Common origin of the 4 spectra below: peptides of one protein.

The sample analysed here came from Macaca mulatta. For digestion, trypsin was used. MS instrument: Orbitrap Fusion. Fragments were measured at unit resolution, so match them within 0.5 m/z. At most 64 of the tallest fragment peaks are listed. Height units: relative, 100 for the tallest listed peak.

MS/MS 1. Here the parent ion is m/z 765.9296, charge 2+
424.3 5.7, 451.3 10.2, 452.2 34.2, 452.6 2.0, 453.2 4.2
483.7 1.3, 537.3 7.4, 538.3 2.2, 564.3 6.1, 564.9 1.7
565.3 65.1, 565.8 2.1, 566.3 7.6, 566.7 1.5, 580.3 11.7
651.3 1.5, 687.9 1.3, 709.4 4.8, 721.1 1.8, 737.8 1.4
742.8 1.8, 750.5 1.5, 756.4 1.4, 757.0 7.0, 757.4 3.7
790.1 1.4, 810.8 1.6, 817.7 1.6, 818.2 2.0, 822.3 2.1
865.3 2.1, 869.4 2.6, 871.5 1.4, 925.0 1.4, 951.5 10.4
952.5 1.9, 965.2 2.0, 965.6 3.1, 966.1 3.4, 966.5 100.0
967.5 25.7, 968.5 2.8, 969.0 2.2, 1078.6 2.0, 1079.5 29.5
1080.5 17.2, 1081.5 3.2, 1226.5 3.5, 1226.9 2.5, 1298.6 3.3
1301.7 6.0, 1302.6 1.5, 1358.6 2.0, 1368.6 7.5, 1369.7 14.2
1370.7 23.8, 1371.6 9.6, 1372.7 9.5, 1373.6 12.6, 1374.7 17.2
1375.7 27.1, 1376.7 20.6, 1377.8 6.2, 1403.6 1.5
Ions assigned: 966.5 y5, 565.3 b2, 452.2 b1, 1079.5 y6, 967.5 y5 isotope, 1080.5 b6, 580.3 y2, 951.5 b5, 451.3 y1, 537.3 a2, 757.0 precursor-H2O++, 424.3 a1, 709.4 y3, 1081.5 b6 isotope, 869.4 y4, 822.3 b4, 952.5 b5 isotope
Leading candidate: [TMTpro]-FLPC[Carbamidomethyl]EEK[TMTpro]
Certainty: confident, 99%

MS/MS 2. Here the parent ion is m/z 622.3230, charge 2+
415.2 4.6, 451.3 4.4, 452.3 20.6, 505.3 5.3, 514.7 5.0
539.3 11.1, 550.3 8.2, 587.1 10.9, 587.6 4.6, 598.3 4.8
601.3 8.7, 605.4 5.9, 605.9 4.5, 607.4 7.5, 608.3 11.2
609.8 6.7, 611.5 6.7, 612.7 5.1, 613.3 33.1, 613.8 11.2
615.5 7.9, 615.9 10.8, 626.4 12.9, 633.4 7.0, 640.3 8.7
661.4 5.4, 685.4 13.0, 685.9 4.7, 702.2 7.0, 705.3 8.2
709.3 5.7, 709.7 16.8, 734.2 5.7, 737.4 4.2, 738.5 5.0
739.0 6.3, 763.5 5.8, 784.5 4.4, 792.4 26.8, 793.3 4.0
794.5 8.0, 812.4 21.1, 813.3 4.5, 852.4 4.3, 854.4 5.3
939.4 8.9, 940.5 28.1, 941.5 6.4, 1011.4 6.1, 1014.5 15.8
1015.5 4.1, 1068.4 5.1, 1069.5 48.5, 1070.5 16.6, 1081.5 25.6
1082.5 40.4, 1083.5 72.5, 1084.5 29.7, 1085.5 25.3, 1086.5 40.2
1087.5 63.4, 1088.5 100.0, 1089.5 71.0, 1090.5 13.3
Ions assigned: 1069.5 b6, 613.3 precursor-H2O++, 940.5 b5, 792.4 y6, 812.4 b4, 452.3 b1, 1070.5 b6 isotope, 626.4 b3, 608.3 b3-H2O, 539.3 b2, 601.3 y4-NH3, 705.3 y5, 794.5 b4-H2O, 941.5 b5 isotope, 598.3 a3, 415.2 y3-NH3, 813.3 b4 isotope, 784.5 a4, 793.3 y6 isotope
Leading candidate: [TMTpro]-FSSWQER
Certainty: confident, 99%

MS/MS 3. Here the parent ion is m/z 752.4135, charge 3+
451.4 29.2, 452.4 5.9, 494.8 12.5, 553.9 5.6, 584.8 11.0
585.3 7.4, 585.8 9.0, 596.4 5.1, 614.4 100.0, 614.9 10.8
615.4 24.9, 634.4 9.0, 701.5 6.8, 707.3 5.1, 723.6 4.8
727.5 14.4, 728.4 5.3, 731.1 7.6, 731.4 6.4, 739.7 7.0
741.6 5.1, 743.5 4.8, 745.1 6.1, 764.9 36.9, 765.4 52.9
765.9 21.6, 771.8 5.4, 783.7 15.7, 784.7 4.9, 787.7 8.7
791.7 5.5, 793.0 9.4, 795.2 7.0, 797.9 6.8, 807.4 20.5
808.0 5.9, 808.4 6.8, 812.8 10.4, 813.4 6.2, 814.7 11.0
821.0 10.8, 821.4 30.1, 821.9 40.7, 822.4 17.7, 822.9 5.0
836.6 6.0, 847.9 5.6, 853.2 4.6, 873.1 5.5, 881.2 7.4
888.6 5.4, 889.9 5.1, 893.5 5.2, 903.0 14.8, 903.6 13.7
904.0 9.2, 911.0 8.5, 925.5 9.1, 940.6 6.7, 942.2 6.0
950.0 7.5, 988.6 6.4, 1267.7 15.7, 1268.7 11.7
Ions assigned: 614.4 y2, 821.9 b11++, 764.9 b10++, 451.4 y1, 1267.7 b8, 903.0 b12++, 727.5 y3, 494.8 y5++, 1268.7 b8 isotope, 584.8 b7++, 634.4 b8++, 797.9 y10++, 988.6 y5, 452.4 y1 isotope, 728.4 y3 isotope, 596.4 y2-H2O
Leading candidate: [TMTpro]-IWGM[Oxidation]VNFVNM[Oxidation]IYK[TMTpro]
Certainty: confident, 99%

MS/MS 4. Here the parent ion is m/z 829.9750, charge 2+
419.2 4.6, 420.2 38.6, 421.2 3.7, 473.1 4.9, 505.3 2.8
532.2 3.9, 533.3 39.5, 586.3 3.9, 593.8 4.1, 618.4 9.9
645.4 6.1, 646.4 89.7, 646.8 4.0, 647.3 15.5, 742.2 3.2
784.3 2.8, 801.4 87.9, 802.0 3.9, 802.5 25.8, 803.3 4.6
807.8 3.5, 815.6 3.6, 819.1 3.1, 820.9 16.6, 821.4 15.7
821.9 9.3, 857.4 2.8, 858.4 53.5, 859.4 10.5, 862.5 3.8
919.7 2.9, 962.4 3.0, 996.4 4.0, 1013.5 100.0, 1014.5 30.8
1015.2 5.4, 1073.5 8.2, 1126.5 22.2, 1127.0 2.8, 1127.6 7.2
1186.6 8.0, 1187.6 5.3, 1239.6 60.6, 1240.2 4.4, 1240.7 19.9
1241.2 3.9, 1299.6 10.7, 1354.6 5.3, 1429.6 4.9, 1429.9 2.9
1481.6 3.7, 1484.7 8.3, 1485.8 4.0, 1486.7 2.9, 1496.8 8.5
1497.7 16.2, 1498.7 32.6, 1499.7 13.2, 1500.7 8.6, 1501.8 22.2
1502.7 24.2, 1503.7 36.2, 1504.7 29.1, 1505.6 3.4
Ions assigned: 1013.5 y9, 646.4 b3, 801.4 y7, 1239.6 y11, 858.4 b5, 533.3 b2, 420.2 b1, 1014.5 y9 isotope, 1126.5 y10, 820.9 precursor-H2O++, 1299.6 b9, 859.4 b5 isotope, 618.4 a3, 1484.7 b11, 1073.5 b7, 1186.6 b8, 1187.6 b8 isotope, 473.1 y4, 1485.8 b11 isotope, 996.4 y9-NH3, 586.3 y5, 421.2 b1 isotope, 505.3 a2, 784.3 y7-NH3
Leading candidate: [TMTpro]-DLLPDTNIIANR
Certainty: confident, 99%

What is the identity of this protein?
ADAM metallopeptidase domain 7 (ADAM7, A0A5K1VF20).

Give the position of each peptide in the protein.
IWGMVNFVNMIYK (226-238), FSSWQER (271-277), DLLPDTNIIANR (321-332), FLPCEEK (546-552).

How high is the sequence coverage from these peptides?
Of 776 residues, they cover 39 (5%).